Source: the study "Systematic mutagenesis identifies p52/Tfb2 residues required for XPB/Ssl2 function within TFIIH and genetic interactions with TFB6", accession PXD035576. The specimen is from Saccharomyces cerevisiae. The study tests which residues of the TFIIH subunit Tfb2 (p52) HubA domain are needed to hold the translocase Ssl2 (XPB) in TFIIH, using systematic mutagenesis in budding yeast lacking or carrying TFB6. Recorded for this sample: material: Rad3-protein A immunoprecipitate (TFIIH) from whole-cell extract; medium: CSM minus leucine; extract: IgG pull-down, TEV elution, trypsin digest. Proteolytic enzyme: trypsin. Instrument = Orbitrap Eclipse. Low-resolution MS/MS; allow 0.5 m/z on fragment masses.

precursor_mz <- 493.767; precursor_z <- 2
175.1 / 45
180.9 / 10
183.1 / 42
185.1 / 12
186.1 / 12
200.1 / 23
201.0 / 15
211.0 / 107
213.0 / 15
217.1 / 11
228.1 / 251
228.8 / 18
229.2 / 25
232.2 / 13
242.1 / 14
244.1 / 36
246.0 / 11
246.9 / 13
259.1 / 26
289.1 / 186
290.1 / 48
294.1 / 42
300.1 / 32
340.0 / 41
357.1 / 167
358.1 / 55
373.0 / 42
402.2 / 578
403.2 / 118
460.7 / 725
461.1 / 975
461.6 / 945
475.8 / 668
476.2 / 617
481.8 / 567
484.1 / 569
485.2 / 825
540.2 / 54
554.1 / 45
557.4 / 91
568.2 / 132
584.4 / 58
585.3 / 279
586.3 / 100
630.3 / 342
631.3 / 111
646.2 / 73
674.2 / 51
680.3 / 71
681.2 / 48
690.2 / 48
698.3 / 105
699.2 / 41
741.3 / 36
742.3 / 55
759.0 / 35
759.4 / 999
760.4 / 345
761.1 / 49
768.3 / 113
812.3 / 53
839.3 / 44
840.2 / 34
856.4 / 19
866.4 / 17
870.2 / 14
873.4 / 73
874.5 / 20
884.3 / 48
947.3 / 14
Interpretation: LNEEVINR 99%
Mods: none; Matched intensity: 44%; Bonds covered: 6 of 7; Source protein: DNA repair protein RAD2 (RAD2, P07276); Organism: Saccharomyces cerevisiae; Neutral mass: 985.519 Da; Residues whose order the peaks leave open: E4-V5
Ions assigned: {"175.1": "y1", "289.1": "y2", "402.2": "y3", "630.3": "y5", "759.4": "y6", "873.4": "y7", "228.1": "b2", "357.1": "b3", "585.3": "b5", "698.3": "b6", "812.3": "b7", "741.3": "y6-H2O", "742.3": "y6-NH3", "211.0": "b2-NH3", "568.2": "b5-NH3", "680.3": "b6-H2O", "200.1": "a2", "485.2": "p-H2O²⁺", "358.1": "b3 isotope", "403.2": "y3 isotope", "586.3": "b5 isotope", "631.3": "y5 isotope", "699.2": "b6 isotope", "760.4": "y6 isotope", "874.5": "y7 isotope"}